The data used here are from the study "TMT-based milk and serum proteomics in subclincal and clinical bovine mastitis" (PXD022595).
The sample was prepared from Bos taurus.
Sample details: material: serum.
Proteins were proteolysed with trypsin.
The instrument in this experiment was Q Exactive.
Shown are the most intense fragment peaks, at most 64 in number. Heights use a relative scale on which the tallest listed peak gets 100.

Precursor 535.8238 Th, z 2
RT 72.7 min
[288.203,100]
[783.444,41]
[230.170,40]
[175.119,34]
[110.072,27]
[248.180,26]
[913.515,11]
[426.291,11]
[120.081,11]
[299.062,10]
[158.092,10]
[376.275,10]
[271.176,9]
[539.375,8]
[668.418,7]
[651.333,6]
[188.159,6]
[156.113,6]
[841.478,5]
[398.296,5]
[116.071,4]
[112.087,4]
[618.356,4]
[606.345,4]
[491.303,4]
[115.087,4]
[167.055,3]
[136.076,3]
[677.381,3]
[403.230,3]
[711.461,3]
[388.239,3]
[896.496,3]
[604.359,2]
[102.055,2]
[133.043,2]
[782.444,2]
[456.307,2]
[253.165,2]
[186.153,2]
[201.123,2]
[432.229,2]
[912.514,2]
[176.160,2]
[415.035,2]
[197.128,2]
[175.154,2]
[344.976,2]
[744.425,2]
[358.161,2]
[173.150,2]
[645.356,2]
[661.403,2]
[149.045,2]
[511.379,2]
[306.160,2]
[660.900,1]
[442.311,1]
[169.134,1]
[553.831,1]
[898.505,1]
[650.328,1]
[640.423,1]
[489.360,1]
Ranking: {"[+229.1629]-PVLEDLR": "99%"}
Mods: a TMT 6/10/11-plex tag on the N-terminus; Theoretical neutral mass: 1069.6334 Da; Precursor error: -0.4 ppm; Backbone bonds with an ion: 6 of 6; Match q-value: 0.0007; From protein: Apolipoprotein A-I (APOA1, P15497); Protein positions: 231-237; Taxon: Bos taurus; Residues whose order the peaks leave open: none
Identified fragments: {"y1": 175.12, "y2": 288.20, "y3": 403.23, "y5": 645.36, "y6": 744.43, "b2": 426.29, "b3": 539.38, "b4": 668.42, "b5": 783.44, "y1-NH3": 158.09, "y2-NH3": 271.18, "a2": 398.30, "a3": 511.38, "a4": 640.42, "internal-LED": 358.16, "immonium E": 102.06, "immonium R-NH3": 112.09, "whole tag": 230.17}